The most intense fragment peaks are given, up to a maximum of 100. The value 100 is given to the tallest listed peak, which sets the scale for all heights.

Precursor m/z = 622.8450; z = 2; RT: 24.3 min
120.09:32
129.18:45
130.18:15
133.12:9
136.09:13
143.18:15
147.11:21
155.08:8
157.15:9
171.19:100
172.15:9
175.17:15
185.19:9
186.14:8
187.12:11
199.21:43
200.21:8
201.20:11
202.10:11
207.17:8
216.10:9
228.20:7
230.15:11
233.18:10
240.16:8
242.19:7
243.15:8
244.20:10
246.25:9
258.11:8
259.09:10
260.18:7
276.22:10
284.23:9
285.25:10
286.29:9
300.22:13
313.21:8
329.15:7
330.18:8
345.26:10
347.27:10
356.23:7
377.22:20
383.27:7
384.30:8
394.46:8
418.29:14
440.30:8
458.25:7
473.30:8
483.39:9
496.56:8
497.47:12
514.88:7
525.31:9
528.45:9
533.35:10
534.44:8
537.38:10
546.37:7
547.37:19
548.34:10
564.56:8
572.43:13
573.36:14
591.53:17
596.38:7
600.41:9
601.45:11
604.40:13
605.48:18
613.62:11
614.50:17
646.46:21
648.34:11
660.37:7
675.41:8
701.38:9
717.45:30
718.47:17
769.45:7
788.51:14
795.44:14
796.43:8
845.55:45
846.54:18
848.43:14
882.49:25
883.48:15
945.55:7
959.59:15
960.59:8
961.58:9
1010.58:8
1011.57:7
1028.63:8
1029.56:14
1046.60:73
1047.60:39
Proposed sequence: VVSNGAAVEASIK
Match probability: 99%
Also possible: -
Modified residues: none
Precursor mass error: -1.4 ppm
Share of listed intensity explained: 43%
Protein: Enoyl-CoA hydratase (A0A913XY50)
Location: 209-221
Species: Exaiptasia diaphana
Neutral mass: 1243.675 Da
Assignments: y1-H2O (129.18), y1 (147.11), a2 (171.19), b2 (199.21), y2-H2O (242.19), y3-NH3 (330.18), y3 (347.27), b4-NH3 (383.27), y4 (418.29), b5-NH3 (440.30), y11-H2O++ (514.88), y5 (547.37), y12++ (573.36), y6 (646.46), y7 (717.45), y7 iso1 (718.47), y8 (788.51), y9 (845.55), y9 iso1 (846.54), y10 (959.59), y10 iso1 (960.59), y11-H2O (1028.63), y11-NH3 (1029.56), y11 (1046.60), y11 iso1 (1047.60)

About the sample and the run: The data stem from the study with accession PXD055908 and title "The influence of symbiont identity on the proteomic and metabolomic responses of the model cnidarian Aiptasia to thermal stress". Species of origin: Exaiptasia diaphana. Digestion was done with trypsin. Spectra were acquired by HCD fragmentation; the instrument was Orbitrap Fusion Lumos. The fragment scans are low resolution (about ±0.5 m/z).